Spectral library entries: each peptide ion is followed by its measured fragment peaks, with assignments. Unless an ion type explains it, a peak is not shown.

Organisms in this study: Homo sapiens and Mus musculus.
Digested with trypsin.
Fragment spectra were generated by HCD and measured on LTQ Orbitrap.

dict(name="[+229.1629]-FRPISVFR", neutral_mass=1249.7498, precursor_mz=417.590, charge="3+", productMz=[112.087,120.081,158.092,175.119,230.170,267.173,280.165,298.176,305.160,322.187,349.243,377.238,406.751,415.757,421.255,508.286,516.312,621.369,718.422], ab=[18,67,40,100,68,10,8,11,30,14,22,60,7,20,11,59,71,16,47], ann=["imm R-NH3","imm F","y1-NH3","y1","whole tag","b2++","int(PIS-H2O)","int(PIS)","y2-NH3","y2","a1","b1","b5-H2O++","b5++","y3","y4","b2-NH3","y5","y6"])
Certainty: 0.99

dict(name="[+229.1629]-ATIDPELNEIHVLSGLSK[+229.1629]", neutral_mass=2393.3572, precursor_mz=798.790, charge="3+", productMz=[110.071,199.107,209.139,226.082,227.102,228.134,230.170,237.134,244.093,251.150,273.212,301.207,340.187,342.130,350.219,357.177,374.260,376.276,380.193,402.255,454.230,463.308,487.344,497.328,515.339,558.381,576.392,583.271,630.366,633.413,702.434,720.445,727.418,731.889,815.518,828.466,833.528,856.460,932.597,941.550,969.544,1069.655,1083.587,1182.740,1184.634,1212.629,1297.718,1308.688,1325.712], ab=[36,2,12,4,7,5,26,9,7,5,3,7,3,2,4,4,2,14,2,10,4,19,3,2,11,2,6,5,100,19,2,38,3,7,3,5,51,51,23,3,17,13,11,2,5,31,3,2,19], ann=["imm H","int(PE-CO)","int(HV-CO)","int(NE-H2O)","int(PE)","int(LN)","whole tag","int(HV)","int(NE)","int(IH)","a1","b1","int(PEL)","int(DPE)","int(IHV)","int(ELN)","a2","y1","int(EIH)","b2","int(PELN)","y2","a3","b3-H2O","b3","y3-H2O","y3","int(PELNE)","b4","y4","y5-H2O","y5","b5","b11++","y6-H2O","a6","y6","b6","y7","a7","b7","y8","b8","y9","a9","b9","a10","b10-NH3","b10"])
Certainty: 0.99

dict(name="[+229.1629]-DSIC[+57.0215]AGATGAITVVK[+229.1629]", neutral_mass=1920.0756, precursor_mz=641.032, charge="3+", productMz=[133.043,159.076,173.128,197.128,201.123,212.103,215.139,230.113,230.170,289.096,345.197,376.276,432.229,475.344,517.318,545.313,574.412,675.459,677.348,705.343,748.386,776.380,788.544,833.401,859.580,876.443,904.439,916.602,1005.485,1044.497,1062.507,1105.549,1133.543,1329.663], ab=[5,5,8,7,4,15,5,9,30,3,5,65,13,100,5,25,32,60,5,33,4,30,14,52,4,8,30,5,10,5,20,7,25,3], ann=["imm C(cam)","int(TG)","int(SI-CO)","int(IT-H2O)","int(SI)","int(GAT-H2O)","int(IT)","int(GAT)","whole tag","int(C[+57.0215]AG)","b1","y1","b2","y2","a3","b3","y3","y4","a4","b4","a5","b5","y5","b6","y6","a7","b7","y7","b8","b9-H2O","b9","a10","b10","b12-H2O"])
Certainty: 0.99